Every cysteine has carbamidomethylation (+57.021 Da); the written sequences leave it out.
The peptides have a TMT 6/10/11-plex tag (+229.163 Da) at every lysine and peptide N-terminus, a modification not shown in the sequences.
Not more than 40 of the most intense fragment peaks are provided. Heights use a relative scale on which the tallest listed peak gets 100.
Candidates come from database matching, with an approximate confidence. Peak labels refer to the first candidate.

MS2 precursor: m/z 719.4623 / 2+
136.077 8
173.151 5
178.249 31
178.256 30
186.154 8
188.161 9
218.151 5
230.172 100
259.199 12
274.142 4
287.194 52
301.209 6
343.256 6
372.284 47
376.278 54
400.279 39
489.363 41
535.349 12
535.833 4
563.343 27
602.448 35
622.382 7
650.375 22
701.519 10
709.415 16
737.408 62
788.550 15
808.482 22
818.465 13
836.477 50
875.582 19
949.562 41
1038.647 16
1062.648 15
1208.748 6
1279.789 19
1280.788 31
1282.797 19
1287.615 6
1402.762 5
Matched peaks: y1 376.278; y2 489.363; y3 602.448; y4 701.519; y5 788.550; y6 875.582; y7 1038.647; b1 287.194; b2 400.279; b3 563.343; b4 650.375; b5 737.408; b6 836.477; b7 949.562; b8 1062.648; b6-H2O 818.465; a1 259.199; a2 372.284; a3 535.349; a4 622.382; a5 709.415; a6 808.482; SSV internal 274.142; Y immonium 136.077; intact tag 230.172
Candidate peptides:
1) GIYSSVLLK, probability 0.99
Modified residues: only the fixed ones; Calculated monoisotopic mass: 1436.9008 Da; Matched intensity: 79%; Organism: Desulfitobacterium hafniense; Precursor neutral mass: 1436.910 Da

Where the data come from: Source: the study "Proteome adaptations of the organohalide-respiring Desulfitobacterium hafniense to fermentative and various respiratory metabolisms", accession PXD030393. Material from Desulfitobacterium hafniense DCB-2 was analysed. Conditions of this sample: strain: DCB-2; material: cells; extract: OFF-Gel peptide fraction; fraction: 12. Protease: trypsin. Mass spectrometer Orbitrap Fusion Lumos, fragmentation HCD.